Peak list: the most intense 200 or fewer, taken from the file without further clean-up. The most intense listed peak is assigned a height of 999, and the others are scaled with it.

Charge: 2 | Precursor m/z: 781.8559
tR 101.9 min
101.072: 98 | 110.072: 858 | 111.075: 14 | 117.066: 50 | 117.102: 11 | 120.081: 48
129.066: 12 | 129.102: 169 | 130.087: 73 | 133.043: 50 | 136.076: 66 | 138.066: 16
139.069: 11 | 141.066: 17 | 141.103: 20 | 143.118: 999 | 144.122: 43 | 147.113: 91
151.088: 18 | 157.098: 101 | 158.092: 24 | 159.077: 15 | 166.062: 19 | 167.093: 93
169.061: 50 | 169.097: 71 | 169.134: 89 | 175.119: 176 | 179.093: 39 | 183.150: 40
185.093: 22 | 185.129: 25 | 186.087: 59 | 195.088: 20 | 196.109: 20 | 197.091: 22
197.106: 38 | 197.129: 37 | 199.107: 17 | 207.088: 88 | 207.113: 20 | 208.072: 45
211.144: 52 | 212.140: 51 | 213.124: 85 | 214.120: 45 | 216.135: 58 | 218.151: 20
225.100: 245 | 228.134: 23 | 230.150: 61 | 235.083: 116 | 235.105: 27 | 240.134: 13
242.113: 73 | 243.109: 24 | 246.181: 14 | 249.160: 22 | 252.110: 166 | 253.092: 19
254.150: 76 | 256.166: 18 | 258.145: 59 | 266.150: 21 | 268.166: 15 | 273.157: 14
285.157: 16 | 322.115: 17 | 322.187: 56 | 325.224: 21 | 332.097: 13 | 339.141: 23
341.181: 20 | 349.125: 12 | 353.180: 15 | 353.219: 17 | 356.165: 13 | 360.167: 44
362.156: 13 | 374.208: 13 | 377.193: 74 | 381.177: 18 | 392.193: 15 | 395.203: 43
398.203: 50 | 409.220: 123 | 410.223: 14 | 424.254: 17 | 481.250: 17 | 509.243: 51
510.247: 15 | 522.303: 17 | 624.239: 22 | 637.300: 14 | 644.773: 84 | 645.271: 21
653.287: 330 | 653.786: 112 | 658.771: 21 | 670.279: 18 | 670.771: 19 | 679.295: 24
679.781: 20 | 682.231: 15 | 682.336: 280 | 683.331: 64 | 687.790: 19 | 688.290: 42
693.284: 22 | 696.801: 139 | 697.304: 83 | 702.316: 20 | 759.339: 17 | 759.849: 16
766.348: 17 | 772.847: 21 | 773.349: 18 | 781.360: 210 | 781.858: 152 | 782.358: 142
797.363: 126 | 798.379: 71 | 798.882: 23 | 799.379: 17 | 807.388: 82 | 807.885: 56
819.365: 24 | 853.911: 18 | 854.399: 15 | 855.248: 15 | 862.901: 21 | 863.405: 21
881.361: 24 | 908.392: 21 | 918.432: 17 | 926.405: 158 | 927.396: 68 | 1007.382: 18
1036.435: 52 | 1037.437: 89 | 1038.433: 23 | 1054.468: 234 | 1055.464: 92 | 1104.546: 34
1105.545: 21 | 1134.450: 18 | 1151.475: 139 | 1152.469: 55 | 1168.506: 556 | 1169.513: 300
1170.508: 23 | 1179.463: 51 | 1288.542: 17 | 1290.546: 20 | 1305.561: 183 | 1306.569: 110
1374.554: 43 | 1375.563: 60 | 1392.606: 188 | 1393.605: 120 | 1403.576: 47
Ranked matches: {"[Carbamidomethyl]-ISHNQEDC[Carbamidomethyl]ISFR": 0.90}
Mods: carbamidomethylation on the N-terminus and carbamidomethylation on C8
Precursor mass error: +1.9 ppm
Backbone bonds with an ion: 11 of 11
From protein: Complement C3 (C3, A0A8C0NYP3)
Protein positions: 1501-1512
Protein's organism: Canis lupus
Precursor neutral mass: 1561.697 Da
Order taken from the database: none
Assigned peaks: 101.072: immonium Q | 110.072: immonium H | 111.075: immonium H isotope | 120.081: immonium F | 133.043: immonium C(cam) | 143.118: a1 | 144.122: a1 isotope | 158.092: y1-NH3 | 175.119: y1 | 207.088: internal-SH-H2O | 225.100: internal-SH | 230.150: a2 | 240.134: b2-H2O | 243.109: internal-NQ | 252.110: internal-HN | 258.145: b2 | 322.187: y2 | 339.141: internal-SHN | 377.193: b3-H2O | 392.193: y3-NH3 | 395.203: b3 | 409.220: y3 | 410.223: y3 isotope | 481.250: a4 | 509.243: b4 | 510.247: b4 isotope | 522.303: y4 | 637.300: b5 | 644.773: y10-NH3^2+ | 645.271: y10-NH3^2+ isotope | 653.287: y10^2+ | 653.786: y10^2+ isotope | 682.336: y5 | 687.790: y11-H2O^2+ | 688.290: y11-NH3^2+ | 696.801: y11^2+ | 697.304: y11^2+ isotope | 766.348: b6 | 772.847: precursor-H2O^2+ | 773.349: precursor-H2O^2+ isotope | 781.858: precursor^2+ | 782.358: precursor^2+ isotope | 797.363: y6 | 908.392: y7-H2O | 926.405: y7 | 1037.437: y8-NH3 | 1038.433: y8-NH3 isotope | 1054.468: y8 | 1055.464: y8 isotope | 1151.475: y9-NH3 | 1152.469: y9-NH3 isotope | 1168.506: y9 | 1169.513: y9 isotope | 1170.508: y9 2nd isotope | 1288.542: y10-NH3 | 1305.561: y10 | 1306.569: y10 isotope | 1375.563: y11-NH3 | 1392.606: y11 | 1393.605: y11 isotope

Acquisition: This one is from Canis lupus familiaris. Serum from healthy and Leishmania-infected dogs was pooled and processed by enrichment and fractionation to build a DDA spectral library for later SWATH-MS. Recorded for this sample: material: serum; extract: SCX elution 100 mM NH4HCO3. The sample was digested using trypsin. Which instrument? Q Exactive.